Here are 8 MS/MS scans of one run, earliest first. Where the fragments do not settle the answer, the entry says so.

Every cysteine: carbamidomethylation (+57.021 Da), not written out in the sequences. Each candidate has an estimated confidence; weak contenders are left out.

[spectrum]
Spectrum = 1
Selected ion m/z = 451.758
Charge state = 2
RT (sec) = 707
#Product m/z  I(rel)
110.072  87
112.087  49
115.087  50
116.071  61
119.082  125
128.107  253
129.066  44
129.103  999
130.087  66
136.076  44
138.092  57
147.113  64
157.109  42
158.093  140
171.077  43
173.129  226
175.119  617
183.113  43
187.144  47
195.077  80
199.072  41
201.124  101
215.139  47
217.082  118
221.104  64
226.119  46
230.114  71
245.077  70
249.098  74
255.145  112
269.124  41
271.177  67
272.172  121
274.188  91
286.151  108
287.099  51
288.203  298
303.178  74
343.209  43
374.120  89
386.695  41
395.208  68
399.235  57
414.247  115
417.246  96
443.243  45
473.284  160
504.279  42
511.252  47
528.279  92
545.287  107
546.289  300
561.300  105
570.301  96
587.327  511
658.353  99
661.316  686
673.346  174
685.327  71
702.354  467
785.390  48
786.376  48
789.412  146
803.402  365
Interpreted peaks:
mz,ion
175.119,y(1)
288.203,y(2)
158.093,y(1)-NH3
286.151,b(2)
528.279,b(4)
271.177,y(2)-NH3
399.235,b(3)
112.087,imm(R-NH3)
511.252,b(4)-NH3
443.243,prec-NH3++
157.109,y(1)-H2O
504.279,y(4)
269.124,b(2)-NH3
Hits:
#1 RELESIR 30%
#2 RELESLR 30%
#3 REISELR 10%

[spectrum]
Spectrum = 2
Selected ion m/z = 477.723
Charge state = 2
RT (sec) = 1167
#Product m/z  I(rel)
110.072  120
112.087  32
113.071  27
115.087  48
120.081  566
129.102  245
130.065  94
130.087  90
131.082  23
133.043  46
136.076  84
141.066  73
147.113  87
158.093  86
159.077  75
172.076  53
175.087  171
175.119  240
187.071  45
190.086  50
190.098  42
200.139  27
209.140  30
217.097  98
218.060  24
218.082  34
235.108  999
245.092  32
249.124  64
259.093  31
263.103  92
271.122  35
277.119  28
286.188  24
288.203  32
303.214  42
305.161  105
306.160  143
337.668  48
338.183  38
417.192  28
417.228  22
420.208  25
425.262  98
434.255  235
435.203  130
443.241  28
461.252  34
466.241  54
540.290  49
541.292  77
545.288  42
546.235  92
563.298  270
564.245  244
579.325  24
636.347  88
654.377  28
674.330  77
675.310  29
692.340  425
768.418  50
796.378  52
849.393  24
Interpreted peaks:
mz,ion
235.108,a(2)
120.081,imm(F)
692.340,y(5)
563.298,y(4)
129.102,y(1)-H2O
434.255,y(3)
546.235,int(EEMR)
263.103,b(2)
130.087,y(1)-NH3
147.113,y(1)
674.330,y(5)-H2O
249.124,int(FE-CO)
337.668,y(5)-H2O++
303.214,y(2)
545.288,y(4)-H2O
112.087,imm(R-NH3)
245.092,b(2)-H2O
259.093,int(EE)
675.310,y(5)-NH3
417.192,int(EMR)
277.119,int(FE)
420.208,y(6)++
286.188,y(2)-NH3
417.228,y(3)-NH3
Hits:
#1 DFEEMRK 95%
Calculated monoisotopic mass: 953.4277 Da
Explained intensity: 56%
From protein: Cytochrome c oxidase subunit 6C (Cox6c, Q9CPQ1)
Order not fixed by the main ion series: none

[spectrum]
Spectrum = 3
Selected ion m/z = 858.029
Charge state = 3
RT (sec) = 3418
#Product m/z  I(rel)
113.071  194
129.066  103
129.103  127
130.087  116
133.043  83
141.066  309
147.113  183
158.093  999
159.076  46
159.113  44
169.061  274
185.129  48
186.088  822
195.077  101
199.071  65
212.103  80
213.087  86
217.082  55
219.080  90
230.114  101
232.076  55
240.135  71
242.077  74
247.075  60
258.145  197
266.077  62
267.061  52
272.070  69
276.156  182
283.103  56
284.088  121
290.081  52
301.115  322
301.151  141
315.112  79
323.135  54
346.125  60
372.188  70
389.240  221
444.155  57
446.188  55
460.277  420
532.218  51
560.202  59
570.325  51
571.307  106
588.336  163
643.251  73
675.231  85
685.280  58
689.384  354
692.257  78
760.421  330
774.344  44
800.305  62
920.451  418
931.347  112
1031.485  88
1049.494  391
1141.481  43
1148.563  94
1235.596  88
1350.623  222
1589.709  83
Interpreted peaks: no ion series assigned
Hits: unidentified

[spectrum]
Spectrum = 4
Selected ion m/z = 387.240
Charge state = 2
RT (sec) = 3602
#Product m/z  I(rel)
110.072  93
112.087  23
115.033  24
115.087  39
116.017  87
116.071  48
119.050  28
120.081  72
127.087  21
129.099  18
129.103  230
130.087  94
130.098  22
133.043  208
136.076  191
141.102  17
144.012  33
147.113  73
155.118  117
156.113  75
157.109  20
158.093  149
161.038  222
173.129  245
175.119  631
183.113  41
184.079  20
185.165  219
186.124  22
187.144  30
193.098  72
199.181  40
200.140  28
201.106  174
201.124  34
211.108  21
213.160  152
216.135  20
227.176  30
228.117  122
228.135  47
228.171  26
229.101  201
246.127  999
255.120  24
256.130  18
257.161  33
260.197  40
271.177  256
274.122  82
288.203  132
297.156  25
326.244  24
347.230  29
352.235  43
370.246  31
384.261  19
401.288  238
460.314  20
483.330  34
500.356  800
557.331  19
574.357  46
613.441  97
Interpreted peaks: no ion series assigned
Hits: none found

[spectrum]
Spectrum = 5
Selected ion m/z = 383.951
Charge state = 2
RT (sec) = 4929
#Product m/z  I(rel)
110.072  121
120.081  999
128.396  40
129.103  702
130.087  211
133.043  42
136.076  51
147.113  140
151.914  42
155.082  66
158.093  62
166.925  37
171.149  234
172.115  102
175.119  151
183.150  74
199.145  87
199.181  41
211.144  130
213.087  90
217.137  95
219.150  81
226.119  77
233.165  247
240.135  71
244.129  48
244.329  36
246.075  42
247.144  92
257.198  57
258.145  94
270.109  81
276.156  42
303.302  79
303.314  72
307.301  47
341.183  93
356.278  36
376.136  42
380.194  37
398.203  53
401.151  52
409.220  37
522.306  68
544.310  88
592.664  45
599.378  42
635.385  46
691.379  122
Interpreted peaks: no ion series assigned
Hits: unassigned

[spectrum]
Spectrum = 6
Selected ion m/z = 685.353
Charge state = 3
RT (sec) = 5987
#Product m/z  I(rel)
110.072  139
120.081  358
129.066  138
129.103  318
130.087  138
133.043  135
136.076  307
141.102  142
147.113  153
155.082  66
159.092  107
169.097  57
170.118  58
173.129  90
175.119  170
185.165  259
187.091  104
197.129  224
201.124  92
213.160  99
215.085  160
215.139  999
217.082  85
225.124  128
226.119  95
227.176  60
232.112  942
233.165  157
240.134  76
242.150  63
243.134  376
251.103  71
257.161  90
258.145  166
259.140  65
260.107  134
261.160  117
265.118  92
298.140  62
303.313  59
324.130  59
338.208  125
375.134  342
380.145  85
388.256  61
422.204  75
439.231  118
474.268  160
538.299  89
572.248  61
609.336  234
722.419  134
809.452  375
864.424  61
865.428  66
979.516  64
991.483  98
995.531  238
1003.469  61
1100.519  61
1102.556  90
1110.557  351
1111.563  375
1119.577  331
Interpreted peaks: no ion series assigned
Hits: no reliable match
Some peaks fit a peptide that may have been co-isolated: CVDWSIAVYTR, 2+, precursor 685.34. Ions: y(1) 175.119, b(2) 260.107, b(3) 375.134, y(3) 439.231, y(4) 538.299, y(5) 609.336, y(6) 722.419, y(7) 809.452, y(8) 995.531, y(9) 1110.557

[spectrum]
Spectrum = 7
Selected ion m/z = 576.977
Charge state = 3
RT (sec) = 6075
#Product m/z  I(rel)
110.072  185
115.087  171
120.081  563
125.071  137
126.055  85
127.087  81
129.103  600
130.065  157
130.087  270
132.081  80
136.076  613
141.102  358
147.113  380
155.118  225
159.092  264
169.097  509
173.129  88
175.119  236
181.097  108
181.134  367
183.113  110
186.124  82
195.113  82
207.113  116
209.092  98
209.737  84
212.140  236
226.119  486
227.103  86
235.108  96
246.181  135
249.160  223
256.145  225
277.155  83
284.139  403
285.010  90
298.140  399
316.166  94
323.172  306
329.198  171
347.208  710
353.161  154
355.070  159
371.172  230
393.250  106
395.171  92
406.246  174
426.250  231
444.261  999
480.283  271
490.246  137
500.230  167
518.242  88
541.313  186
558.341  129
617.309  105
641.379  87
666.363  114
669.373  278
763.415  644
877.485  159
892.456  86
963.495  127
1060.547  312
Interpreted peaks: no ion series assigned
Hits: unassigned

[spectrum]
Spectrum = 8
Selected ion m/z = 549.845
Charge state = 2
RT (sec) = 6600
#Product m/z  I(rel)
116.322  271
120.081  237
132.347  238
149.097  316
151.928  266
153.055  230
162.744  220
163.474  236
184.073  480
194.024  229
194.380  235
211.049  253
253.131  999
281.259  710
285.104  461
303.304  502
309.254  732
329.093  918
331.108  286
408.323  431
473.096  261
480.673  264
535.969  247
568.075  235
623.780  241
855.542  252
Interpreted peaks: no ion series assigned
Hits: unknown

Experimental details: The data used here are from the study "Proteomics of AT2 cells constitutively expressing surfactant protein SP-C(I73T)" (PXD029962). Origin (species): Mus musculus. Proteomic comparison of isolated lung alveolar type 2 cells from postnatal day 21 mice. Mice carry the surfactant protein C I73T knock-in mutation, with or without AT2-specific Emc3 deletion, and are compared with controls. The aim is to see how Emc3 loss changes the proteome altered by the mutation. Recorded for this sample: strain: C57BL/6J; material: isolated lung alveolar type 2 cells; genotype: Sftpc I73T knock-in with Emc3 deletion in AT2 cells (I73T/CreERT;Emc3 flox/flox). Enzymatic digestion was performed using trypsin. MS instrument: Q Exactive HF | fragmentation: HCD.